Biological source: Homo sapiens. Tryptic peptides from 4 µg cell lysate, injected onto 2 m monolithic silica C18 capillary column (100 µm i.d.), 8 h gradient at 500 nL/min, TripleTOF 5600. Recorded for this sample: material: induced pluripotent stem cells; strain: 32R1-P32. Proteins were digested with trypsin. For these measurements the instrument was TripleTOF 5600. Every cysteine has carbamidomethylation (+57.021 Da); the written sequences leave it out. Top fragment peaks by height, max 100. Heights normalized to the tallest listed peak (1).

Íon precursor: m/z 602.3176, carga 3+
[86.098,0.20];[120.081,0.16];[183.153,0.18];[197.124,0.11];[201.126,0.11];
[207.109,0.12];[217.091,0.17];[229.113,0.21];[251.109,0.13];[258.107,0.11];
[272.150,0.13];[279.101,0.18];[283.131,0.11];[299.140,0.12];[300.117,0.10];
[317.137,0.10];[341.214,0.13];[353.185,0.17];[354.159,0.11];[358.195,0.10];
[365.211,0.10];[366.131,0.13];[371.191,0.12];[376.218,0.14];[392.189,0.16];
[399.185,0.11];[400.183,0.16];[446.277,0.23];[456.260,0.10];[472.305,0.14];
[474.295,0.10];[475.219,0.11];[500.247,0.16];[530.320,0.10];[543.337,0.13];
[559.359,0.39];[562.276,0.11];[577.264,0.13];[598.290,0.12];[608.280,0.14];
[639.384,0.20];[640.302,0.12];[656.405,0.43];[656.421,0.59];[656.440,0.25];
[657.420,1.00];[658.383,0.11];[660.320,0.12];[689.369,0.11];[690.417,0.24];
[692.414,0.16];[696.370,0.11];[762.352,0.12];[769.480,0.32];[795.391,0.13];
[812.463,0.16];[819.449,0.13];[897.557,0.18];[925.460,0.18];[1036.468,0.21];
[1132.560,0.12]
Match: YDLASGATEQLPLTGLR
Match confidence: probable
Molecular formula: C79H129N21O27; Calculated monoisotopic mass: 1803.9367 Da; Precursor error: -3.2 ppm; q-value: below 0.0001; Observed mass: 1803.931 Da
Peaks accounted for: 656.41: y6, 559.36: y5, 769.48: y7, 446.28: y4, 1036.47: b10, 639.38: y6-NH3, 86.10: L/I immonium, 279.10: b2, 897.56: y8, 392.19: b3, 251.11: a2